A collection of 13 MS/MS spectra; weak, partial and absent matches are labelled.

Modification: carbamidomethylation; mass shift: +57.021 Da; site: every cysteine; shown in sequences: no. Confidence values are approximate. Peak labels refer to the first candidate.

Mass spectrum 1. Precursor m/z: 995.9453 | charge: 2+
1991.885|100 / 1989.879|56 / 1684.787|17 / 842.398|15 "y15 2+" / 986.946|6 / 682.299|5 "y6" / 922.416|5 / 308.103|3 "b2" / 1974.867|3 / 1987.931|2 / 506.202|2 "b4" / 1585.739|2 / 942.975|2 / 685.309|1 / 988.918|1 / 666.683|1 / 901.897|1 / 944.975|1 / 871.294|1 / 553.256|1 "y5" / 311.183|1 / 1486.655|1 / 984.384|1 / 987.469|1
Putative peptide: FCPTCGSATK(hib)IEEGGYK [unlikely]

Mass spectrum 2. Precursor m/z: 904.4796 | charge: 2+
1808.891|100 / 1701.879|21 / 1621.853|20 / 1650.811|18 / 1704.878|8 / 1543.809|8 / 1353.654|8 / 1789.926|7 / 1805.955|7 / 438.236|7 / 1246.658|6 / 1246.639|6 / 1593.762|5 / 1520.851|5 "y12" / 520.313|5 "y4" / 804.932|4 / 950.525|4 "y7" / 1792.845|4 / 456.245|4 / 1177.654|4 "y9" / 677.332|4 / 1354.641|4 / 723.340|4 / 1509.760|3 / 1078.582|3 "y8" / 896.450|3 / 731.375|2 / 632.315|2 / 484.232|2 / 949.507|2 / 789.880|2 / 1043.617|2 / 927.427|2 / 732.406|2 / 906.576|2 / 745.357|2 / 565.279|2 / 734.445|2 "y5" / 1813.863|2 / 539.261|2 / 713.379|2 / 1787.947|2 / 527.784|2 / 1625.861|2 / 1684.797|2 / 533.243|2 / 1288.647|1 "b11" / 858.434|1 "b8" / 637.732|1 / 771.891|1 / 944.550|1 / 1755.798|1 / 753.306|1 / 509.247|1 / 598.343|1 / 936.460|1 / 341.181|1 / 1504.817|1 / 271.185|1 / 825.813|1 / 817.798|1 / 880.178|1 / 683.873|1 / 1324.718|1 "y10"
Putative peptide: AESPVFVQTDK(hib)PIYK [possible]

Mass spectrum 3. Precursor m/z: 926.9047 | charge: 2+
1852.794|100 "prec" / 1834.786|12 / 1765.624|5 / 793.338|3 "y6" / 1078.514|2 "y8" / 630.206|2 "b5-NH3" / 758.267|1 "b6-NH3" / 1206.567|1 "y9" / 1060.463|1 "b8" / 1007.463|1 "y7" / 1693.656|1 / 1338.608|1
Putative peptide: QEEEMQAK(hib)EEEMQK [possible]

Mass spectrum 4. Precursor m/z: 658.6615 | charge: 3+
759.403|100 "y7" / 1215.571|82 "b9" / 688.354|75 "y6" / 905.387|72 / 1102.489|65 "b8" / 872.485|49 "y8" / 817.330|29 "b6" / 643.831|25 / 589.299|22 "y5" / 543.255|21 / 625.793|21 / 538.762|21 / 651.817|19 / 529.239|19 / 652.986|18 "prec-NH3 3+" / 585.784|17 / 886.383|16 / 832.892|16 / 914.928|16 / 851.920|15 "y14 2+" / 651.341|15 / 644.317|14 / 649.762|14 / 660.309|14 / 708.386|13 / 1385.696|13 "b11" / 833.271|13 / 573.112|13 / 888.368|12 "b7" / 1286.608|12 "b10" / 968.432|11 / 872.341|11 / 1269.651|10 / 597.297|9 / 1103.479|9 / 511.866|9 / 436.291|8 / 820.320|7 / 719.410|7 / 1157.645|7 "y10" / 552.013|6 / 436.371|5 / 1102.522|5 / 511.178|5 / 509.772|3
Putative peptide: RDCQEQAK(hib)IAVEAQNK [possible]

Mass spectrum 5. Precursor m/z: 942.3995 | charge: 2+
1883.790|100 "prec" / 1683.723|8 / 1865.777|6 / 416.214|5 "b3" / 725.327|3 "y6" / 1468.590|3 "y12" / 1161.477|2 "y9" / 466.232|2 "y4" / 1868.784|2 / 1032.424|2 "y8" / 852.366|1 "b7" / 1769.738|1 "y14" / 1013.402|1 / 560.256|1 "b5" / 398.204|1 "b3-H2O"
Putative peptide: NSK(hib)GSYECFCVDGFK [probable]
Modifications: hydroxyisobutyrylation on K3
Precursor mass error: -1.1 ppm
Protein's organism: Mus musculus

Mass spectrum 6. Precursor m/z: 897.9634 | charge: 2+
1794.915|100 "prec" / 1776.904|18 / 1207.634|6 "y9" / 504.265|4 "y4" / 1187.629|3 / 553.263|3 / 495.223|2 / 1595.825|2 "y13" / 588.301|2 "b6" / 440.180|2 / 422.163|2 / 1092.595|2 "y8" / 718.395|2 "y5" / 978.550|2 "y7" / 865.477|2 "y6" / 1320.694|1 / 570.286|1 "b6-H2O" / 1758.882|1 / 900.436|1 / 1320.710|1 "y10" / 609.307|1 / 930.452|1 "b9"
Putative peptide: QASSTLDNLFK(hib)ELDK [probable]
Modifications: hydroxyisobutyrylation on K11
Precursor mass error: +4.2 ppm
Protein's organism: Mus musculus

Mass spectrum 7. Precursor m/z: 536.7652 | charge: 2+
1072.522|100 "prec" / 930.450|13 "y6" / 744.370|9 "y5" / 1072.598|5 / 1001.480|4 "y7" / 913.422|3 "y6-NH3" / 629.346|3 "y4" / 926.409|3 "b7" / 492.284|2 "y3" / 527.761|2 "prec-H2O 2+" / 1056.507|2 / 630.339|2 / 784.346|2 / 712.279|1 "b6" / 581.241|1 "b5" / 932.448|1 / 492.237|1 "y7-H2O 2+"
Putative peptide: AAWDHMK(hib)K [probable]
Modifications: hydroxyisobutyrylation on K7
Precursor mass error: -1.2 ppm
Protein's organism: Mus musculus

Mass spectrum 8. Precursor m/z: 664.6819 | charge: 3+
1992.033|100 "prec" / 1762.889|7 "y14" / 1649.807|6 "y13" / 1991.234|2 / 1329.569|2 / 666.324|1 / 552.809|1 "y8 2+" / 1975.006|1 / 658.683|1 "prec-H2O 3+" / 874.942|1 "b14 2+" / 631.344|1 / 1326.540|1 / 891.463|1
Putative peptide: TKIDSDLDNEQKFK(hib)PK [unlikely]; else TKIDSDLDNEQK(hib)FKPK [unlikely]
The site of the modification is ambiguous.

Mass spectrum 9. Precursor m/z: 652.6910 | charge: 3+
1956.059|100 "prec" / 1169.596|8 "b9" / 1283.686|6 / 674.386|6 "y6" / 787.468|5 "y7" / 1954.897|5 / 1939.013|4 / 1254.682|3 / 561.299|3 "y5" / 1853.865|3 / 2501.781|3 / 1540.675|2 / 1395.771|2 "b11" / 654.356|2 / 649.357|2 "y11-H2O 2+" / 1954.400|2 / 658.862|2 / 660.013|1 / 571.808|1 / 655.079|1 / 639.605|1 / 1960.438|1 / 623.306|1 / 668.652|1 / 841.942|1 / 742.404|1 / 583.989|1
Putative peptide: FKEHVEGK(hib)QILSADLR [unlikely]; else FK(hib)EHVEGKQILSADLR [unlikely]
The site of the modification is ambiguous.

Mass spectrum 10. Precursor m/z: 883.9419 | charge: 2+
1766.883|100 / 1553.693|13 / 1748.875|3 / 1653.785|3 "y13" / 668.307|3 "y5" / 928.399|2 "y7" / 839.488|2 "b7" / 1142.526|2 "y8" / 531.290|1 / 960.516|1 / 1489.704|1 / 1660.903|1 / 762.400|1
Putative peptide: LPLDSVK(hib)MEPCYTK [possible]

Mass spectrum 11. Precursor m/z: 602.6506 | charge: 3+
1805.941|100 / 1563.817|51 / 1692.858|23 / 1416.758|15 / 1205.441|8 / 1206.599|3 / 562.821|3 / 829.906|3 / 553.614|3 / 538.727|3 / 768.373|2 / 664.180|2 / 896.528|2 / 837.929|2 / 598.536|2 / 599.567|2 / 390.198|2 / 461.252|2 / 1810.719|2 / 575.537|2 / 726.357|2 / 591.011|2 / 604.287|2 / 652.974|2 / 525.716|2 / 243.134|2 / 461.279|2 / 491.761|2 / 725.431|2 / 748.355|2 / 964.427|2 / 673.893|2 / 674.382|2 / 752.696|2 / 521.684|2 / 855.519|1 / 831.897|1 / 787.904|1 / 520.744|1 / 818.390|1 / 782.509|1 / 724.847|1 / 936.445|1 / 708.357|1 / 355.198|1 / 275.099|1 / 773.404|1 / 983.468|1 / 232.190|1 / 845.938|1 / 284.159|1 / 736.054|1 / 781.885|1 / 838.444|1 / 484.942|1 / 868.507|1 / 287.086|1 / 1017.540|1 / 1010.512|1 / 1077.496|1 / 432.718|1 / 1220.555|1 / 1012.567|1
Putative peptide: no peptide assigned

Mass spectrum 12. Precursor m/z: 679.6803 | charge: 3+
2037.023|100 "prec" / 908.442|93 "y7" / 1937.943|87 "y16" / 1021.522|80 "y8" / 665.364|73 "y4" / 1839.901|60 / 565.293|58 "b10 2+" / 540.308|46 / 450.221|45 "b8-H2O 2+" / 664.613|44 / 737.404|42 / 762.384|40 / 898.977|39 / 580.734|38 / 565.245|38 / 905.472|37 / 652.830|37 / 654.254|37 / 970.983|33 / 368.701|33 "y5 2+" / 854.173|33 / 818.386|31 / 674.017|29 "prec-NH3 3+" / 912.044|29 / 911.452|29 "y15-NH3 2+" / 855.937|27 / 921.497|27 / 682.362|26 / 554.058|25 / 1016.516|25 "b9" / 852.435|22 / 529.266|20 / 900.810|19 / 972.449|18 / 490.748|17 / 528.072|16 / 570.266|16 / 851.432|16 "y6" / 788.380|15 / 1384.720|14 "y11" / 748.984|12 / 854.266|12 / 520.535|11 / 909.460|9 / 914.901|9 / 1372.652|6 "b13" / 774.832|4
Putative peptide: VVETSHYTVLGDAFK(hib)ER [unlikely]

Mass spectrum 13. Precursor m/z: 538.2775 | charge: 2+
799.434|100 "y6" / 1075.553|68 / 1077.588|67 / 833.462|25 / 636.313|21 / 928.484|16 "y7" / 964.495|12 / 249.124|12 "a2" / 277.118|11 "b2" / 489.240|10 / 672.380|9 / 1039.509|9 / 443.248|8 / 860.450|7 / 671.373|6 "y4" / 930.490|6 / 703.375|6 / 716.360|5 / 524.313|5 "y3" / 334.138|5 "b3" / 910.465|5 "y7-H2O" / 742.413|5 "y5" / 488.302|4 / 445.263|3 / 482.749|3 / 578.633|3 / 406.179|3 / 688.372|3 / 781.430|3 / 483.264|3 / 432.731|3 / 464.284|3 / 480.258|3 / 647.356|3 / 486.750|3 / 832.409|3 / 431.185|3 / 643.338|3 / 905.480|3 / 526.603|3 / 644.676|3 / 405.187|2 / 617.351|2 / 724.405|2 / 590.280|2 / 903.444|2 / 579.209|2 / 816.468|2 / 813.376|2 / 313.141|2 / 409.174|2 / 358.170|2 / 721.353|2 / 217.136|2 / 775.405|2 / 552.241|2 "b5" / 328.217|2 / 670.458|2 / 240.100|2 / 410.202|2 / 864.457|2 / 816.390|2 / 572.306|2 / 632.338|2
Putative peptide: FEGAFK(hib)YK [likely]; else FEGAFKYK(hib) [unlikely]
The site of the modification is ambiguous.
Protein's organism: Mus musculus

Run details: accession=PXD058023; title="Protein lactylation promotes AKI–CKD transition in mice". The sample material stems from Mus musculus. Cleaved with trypsin. The instrument in this experiment was timsTOF Pro. Charge deconvolution was applied to those fragments whose charge was readable.